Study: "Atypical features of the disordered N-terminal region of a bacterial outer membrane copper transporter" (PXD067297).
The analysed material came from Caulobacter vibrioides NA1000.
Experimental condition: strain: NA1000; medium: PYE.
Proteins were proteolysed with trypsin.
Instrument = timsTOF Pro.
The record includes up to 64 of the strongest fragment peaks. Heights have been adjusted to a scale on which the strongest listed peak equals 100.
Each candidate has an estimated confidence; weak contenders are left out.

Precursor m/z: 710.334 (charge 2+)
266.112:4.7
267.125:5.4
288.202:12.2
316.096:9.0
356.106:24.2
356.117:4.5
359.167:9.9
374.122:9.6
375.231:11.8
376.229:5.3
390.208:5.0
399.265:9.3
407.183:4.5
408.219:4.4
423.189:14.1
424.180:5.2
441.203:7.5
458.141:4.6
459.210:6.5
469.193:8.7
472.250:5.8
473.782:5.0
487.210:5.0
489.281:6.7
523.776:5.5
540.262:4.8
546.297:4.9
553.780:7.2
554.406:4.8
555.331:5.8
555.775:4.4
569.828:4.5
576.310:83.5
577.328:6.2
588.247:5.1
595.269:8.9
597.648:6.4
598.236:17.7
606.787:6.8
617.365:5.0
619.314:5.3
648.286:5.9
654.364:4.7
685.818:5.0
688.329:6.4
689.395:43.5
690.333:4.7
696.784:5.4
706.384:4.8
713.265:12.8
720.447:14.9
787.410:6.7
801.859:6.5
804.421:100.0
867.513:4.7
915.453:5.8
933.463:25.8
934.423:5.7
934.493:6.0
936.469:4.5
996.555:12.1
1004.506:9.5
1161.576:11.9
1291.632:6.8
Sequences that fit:
1) EEDLEDLSNSIR (prob. 99%)
Mods: none; Share of listed intensity explained: 58%; Bond coverage: 9 of 11; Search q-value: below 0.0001; From protein: Chromosome-partitioning protein ParB (parB, B8GW30); Protein positions: 65-76; Species: Caulobacter vibrioides; Measured neutral mass: 1418.653 Da
Identified fragments: y2 = 288.20, b3-H2O = 356.11, b3 = 374.12, y3 = 375.23, a4 = 459.21, b4-H2O = 469.19, y4-NH3 = 472.25, b4 = 487.21, y4 = 489.28, y9++ = 523.78, y5 = 576.31, b5-H2O = 598.24, y6 = 689.40, b6-H2O = 713.27, y7 = 804.42, y8-H2O = 915.45, y8 = 933.46, y10 = 1161.58